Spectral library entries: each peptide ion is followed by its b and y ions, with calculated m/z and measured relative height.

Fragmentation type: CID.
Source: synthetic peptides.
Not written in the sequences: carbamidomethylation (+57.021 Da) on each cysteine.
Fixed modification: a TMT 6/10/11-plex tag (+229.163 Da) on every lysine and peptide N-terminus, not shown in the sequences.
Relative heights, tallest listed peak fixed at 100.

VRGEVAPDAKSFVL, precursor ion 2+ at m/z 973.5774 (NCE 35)
329.239 -> 2 = b1+
485.340 -> 5 = b2+
527.298 -> 2 = b8++
542.361 -> 5 = b3+
671.404 -> 13 = b4+
702.900 -> 1 = y11++
741.446 -> 24 = b10++
770.472 -> 17 = b5+
784.962 -> 21 = b11++
809.462 -> 4 = y13++
822.529 -> 6 = y5+
841.509 -> 21 = b6+
858.496 -> 64 = b12++
893.566 -> 100 = y6+
908.030 -> 82 = b13++
938.562 -> 3 = b7+
1053.589 -> 99 = b8+
1105.646 -> 14 = y8+
1124.626 -> 4 = b9+
1176.683 -> 6 = y9+
1275.751 -> 7 = y10+
1461.815 -> 5 = y12+

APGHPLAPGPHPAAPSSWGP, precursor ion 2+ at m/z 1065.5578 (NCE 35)
301.207 -> 4 = b1+
359.171 -> 4 = y3+
398.260 -> 1 = b2+
446.203 -> 3 = y4+
455.282 -> 5 = b3+
533.235 -> 1 = y5+
592.340 -> 47 = b4+
629.304 -> 1 = y13++
630.288 -> 33 = y6+
631.354 -> 33 = b11++
679.880 -> 8 = b12++
689.393 -> 23 = b5+
701.325 -> 15 = y7+
715.399 -> 21 = b13++
721.365 -> 12 = y15++
750.917 -> 37 = b14++
769.891 -> 4 = y16++
772.362 -> 4 = y8+
802.477 -> 34 = b6+
838.421 -> 4 = y17++
842.960 -> 19 = b16++
866.931 -> 3 = y18++
869.415 -> 52 = y9+
873.514 -> 95 = b7+
886.476 -> 15 = b17++
915.458 -> 67 = y19++
970.567 -> 49 = b8+
979.515 -> 40 = b18++
1006.474 -> 19 = y10+
1008.026 -> 100 = b19++
1027.589 -> 23 = b9+
1103.527 -> 14 = y11+
1124.641 -> 3 = b10+
1160.548 -> 11 = y12+
1257.601 -> 89 = y13+
1261.700 -> 81 = b11+
1328.638 -> 19 = y14+
1358.753 -> 3 = b12+
1429.790 -> 23 = b13+
1441.722 -> 30 = y15+
1500.827 -> 47 = b14+
1538.775 -> 49 = y16+
1675.834 -> 3 = y17+
1829.908 -> 22 = y19+

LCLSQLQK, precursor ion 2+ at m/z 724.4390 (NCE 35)
343.254 -> 61 = b1+
373.242 -> 2 = y4++
376.276 -> 74 = y1+
473.300 -> 10 = y6++
503.285 -> 61 = b2+
504.334 -> 66 = y2+
553.315 -> 3 = y7++
616.369 -> 45 = b3+
617.418 -> 59 = y3+
703.401 -> 69 = b4+
745.477 -> 25 = y4+
831.460 -> 63 = b5+
832.509 -> 100 = y5+
944.544 -> 50 = b6+
945.593 -> 61 = y6+
1072.602 -> 53 = b7+
1105.624 -> 98 = y7+

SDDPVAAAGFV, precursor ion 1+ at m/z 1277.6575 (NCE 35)
432.229 -> 13 = b2+
547.256 -> 100 = b3+
644.309 -> 5 = b4+
731.409 -> 5 = y8+
743.377 -> 24 = b5+
814.414 -> 35 = b6+
885.452 -> 49 = b7+
956.489 -> 46 = b8+
1013.510 -> 28 = b9+
1160.578 -> 52 = b10+